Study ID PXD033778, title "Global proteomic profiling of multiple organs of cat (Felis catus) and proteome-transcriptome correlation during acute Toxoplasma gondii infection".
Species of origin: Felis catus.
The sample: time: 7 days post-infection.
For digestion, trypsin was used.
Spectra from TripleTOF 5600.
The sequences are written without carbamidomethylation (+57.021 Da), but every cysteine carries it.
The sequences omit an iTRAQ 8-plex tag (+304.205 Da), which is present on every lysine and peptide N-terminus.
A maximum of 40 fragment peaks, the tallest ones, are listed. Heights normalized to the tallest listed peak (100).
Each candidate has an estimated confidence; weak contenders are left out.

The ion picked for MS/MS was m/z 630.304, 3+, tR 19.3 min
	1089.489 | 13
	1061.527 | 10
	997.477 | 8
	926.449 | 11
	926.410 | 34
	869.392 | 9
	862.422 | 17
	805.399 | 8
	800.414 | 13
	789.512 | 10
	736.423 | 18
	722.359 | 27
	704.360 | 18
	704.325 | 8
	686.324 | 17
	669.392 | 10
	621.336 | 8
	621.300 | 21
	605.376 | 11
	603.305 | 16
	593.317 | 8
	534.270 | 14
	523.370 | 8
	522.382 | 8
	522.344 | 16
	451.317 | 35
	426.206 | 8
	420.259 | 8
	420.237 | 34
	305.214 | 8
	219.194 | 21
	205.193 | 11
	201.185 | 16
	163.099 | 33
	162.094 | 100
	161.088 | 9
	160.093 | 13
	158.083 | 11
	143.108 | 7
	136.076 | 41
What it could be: {"DNSTM(+15.99)GYMM(+15.99)AK": 0.95}
Modifications: oxidation on M5 and oxidation on M9
Formula: C64[13C]14H129N19[15N]2O26S3
Explained intensity: 36%
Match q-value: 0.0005
From protein: Histidine kinase/HSP90-like ATPase domain-containing protein (HSP90AB1, A0ABI7XV76)
Position in protein: 597-607
Species: Felis catus
Peaks accounted for: 136.076 = Imm-Y | 420.237 = b1 | 451.317 = y1 | 593.317 = a3 | 603.305 = b3-18 | 669.392 = y3 | 722.359 = b4 | 805.399 = b5-64 | 862.422 = b6-64 | 869.392 = b5 | 926.410 = b6 | 1089.489 = b7